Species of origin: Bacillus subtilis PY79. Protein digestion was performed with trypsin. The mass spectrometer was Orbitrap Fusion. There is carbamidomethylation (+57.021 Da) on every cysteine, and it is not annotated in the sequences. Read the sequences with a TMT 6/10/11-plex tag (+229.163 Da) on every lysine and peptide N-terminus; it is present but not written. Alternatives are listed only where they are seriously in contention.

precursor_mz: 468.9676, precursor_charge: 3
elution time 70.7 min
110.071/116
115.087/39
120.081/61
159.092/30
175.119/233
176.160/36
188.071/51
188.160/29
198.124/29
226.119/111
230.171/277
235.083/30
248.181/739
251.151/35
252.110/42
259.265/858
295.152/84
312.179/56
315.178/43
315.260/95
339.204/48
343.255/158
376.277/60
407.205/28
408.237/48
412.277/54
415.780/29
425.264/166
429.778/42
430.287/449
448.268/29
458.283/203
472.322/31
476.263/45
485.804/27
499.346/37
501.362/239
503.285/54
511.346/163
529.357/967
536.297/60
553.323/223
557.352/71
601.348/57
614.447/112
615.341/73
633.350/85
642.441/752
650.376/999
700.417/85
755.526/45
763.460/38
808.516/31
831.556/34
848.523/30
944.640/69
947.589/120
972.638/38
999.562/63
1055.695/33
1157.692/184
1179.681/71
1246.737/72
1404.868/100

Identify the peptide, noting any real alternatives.
ISVLIPQLHR
Certainty: secure
Next best: -

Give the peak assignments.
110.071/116 imm H
115.087/39 ?
120.081/61 ?
159.092/30 ?
175.119/233 y1
176.160/36 ?
188.071/51 ?
188.160/29 ?
198.124/29 internal PQ-CO
226.119/111 internal PQ
230.171/277 tag ion
235.083/30 ?
248.181/739 ?
251.151/35 internal LH
252.110/42 ?
259.265/858 ?
295.152/84 y2-NH3
312.179/56 y2
315.178/43 ?
315.260/95 a1
339.204/48 internal IPQ
343.255/158 b1
376.277/60 ?
407.205/28 ?
408.237/48 y3-NH3
412.277/54 b2-H2O
415.780/29 ?
425.264/166 y3
429.778/42 ?
430.287/449 b2
448.268/29 ?
458.283/203 ?
472.322/31 ?
476.263/45 internal PQLH
485.804/27 ?
499.346/37 ?
501.362/239 a3
503.285/54 ?
511.346/163 b3-H2O
529.357/967 b3
536.297/60 y4-NH3
553.323/223 y4
557.352/71 ?
601.348/57 ?
614.447/112 a4
615.341/73 ?
633.350/85 y5-NH3
642.441/752 b4
650.376/999 y5
700.417/85 ?
755.526/45 b5
763.460/38 y6
808.516/31 ?
831.556/34 ?
848.523/30 ?
944.640/69 ?
947.589/120 ?
972.638/38 ?
999.562/63 ?
1055.695/33 ?
1157.692/184 ?
1179.681/71 ?
1246.737/72 ?
1404.868/100 ?

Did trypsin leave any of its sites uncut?
No, none.

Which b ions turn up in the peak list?
b1, b2, b3, b4 and b5.